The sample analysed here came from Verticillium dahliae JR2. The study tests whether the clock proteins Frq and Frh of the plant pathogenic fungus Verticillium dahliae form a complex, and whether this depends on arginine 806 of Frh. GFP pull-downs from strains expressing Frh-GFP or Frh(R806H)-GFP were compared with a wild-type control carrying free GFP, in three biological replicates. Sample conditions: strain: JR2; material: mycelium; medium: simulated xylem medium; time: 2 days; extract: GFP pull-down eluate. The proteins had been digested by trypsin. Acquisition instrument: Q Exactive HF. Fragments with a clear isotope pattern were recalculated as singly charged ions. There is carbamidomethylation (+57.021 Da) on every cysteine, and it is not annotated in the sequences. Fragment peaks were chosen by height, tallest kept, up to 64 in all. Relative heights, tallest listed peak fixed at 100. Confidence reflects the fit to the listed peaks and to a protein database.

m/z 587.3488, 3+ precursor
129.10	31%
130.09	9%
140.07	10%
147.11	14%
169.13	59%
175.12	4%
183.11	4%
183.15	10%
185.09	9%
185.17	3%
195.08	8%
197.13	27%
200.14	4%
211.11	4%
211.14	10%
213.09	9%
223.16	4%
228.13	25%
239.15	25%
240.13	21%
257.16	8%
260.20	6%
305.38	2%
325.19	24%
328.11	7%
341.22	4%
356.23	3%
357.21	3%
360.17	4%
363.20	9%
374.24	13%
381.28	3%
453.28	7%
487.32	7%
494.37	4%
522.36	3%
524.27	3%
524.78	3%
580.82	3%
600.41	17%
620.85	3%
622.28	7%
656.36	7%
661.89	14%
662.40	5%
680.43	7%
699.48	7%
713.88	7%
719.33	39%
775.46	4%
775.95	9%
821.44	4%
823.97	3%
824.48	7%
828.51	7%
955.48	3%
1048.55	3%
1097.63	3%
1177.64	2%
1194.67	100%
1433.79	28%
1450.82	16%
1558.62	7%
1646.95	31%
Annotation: 129.10 (y1-H2O), 130.09 (y1-NH3), 147.11 (y1), 169.13 (internal PV-CO), 183.15 (a2), 185.09 (internal PD-CO), 197.13 (internal PV), 200.14 (internal VQ-CO), 211.14 (b2), 213.09 (internal PD), 228.13 (internal VQ), 257.16 (internal QK), 260.20 (y2), 325.19 (internal PVQ), 341.22 (internal LIN), 356.23 (y3-H2O), 357.21 (y3-NH3), 374.24 (y3), 453.28 (internal PVQK), 487.32 (y4), 580.82 (b11(2+)), 600.41 (y5), 661.89 (y12(2+)), 699.48 (y6), 775.46 (y14(2+)), 823.97 (y15(2+)), 828.51 (y7), 1097.63 (y10), 1177.64 (y11-NH3), 1194.67 (y11), 1433.79 (y13-NH3), 1450.82 (y13), 1646.95 (y15)
Interpretation: IPVQKPGPDEVLINIK (prob. 99%)
Chemical formula: C81H138N20O23
Monoisotopic mass: 1759.0244 Da
Intensity explained: 70%
Bonds covered: 13 of 15
Protein: alcohol dehydrogenase (BJF96_g4110, A0A2J8CIU0)
Residues: 26-41
Protein's organism: Verticillium dahliae
Precursor neutral mass: 1759.025 Da